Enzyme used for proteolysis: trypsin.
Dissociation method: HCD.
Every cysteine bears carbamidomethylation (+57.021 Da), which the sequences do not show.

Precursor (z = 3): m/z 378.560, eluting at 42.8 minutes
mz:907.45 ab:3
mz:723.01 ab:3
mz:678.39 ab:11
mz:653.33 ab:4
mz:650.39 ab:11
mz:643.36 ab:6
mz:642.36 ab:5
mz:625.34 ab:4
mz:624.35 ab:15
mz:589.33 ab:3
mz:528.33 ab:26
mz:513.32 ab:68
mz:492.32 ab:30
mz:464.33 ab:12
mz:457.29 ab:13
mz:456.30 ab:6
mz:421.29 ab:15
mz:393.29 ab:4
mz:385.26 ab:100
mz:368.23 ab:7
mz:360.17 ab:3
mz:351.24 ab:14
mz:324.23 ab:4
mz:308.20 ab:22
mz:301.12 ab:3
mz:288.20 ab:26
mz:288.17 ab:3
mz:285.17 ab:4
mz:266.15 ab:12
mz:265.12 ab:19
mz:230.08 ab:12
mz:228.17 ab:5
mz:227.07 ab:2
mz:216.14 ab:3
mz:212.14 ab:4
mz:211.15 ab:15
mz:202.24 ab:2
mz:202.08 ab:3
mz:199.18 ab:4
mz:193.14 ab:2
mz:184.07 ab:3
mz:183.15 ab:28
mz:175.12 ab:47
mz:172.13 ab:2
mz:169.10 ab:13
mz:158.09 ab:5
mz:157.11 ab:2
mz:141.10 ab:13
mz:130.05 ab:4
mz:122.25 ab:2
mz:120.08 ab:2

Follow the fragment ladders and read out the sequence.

Precursor: m/z 378.560; charge: 3+; neutral mass: 1132.658 Da.

In the y series, reading runs from the C-terminus and begins at water plus a proton (19.018):
y1 175.12: +156.10 = R
y2 288.20: +113.08 = L/I
y3 385.26: +97.06 = P
y4 456.30: +71.04 = A
y5 513.32: +57.02 = G
y6 642.36: +129.04 = E
Spacing between the final y ion and MH+: 491.31 = residues left unassigned

b ladder from the N-terminus, baseline proton = 1.007:
b2 169.10: +168.09 = a gap (could be A + P, in either order)
b3 266.15: +97.05 = P
b5 492.32: +226.17 = possibly L/I + L/I
b ion 678.39: +186.07 = a gap (could be W, or A + D, or E + G, in either order)

Result: [168.09]P[226.17]EGAPLR, incomplete where a mass is shown. L stands for leucine or isoleucine, which have the same mass.

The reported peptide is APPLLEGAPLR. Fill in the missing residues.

AP weighs 168.090, for the gap of 168.09.
LL weighs 226.168, for the gap of 226.17.
Total: 1132.660 Da calculated, 1132.658 Da from the precursor.

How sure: 90%
Explained peaks: 175.12 (y1), 288.20 (y2), 385.26 (y3), 193.14 (y3(2+)), 456.30 (y4), 513.32 (y5), 642.36 (y6), 169.10 (b2), 266.15 (b3), 492.32 (b5), 678.39 (b7), 157.11 (y1-H2O), 158.09 (y1-NH3), 368.23 (y3-NH3), 624.35 (y6-H2O), 141.10 (a2), 464.33 (a5), 650.39 (a7), 183.15 (int(PL-CO)), 211.15 (int(PL)), 308.20 (int(PPL)), 324.23 (int(PLL)), 421.29 (int(PPLL))